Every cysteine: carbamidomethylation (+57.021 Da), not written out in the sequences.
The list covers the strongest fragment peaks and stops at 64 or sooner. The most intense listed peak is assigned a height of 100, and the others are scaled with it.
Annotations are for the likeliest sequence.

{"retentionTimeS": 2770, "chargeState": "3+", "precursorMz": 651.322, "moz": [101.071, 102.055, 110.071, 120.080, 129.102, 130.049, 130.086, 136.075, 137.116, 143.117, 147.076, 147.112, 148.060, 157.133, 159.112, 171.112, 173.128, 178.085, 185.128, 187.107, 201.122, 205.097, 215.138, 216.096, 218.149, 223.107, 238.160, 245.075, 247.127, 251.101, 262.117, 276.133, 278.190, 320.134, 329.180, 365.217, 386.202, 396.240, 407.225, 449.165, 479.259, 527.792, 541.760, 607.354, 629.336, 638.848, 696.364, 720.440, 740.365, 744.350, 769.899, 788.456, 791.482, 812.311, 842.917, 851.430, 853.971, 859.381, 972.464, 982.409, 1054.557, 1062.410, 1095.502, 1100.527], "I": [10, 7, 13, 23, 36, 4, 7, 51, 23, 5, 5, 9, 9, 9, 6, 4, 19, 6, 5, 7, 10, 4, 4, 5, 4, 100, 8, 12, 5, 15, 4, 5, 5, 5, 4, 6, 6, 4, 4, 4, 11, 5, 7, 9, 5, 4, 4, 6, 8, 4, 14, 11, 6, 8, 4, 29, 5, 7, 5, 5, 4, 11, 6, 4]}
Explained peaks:
  120.080 imm F
  129.102 y1-H2O
  130.086 y1-NH3
  136.075 imm Y
  143.117 internal VA-CO
  147.112 y1
  157.133 internal AL-CO
  171.112 internal VA
  185.128 internal AL
  201.122 y2-NH3
  218.149 y2
  223.107 a2
  251.101 b2
  262.117 internal NF
  365.217 y3
  396.240 y7^2
  479.259 y4
  607.354 y5
  638.848 y11^2
  696.364 y12^2
  720.440 y6
  769.899 y13^2
  791.482 y7
  842.917 y14-NH3^2
  851.430 y14^2
  1062.410 b8
Best hit: SYYFDRDDVALKNFAK
How sure: 99%
Mods: none; Calculated monoisotopic mass: 1950.9476 Da; Bonds covered: 12 of 15; Protein match: Ferritin heavy chain (FTH1, P02794); Position in protein: 39-54; Taxon: Homo sapiens; Observed mass: 1950.944 Da

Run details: Biological source: Homo sapiens. Sample conditions: material: cell lysate; method: SILAC, Q Exactive; silac pair: MCF-10A vs MCF-7. Ions fragmented via HCD.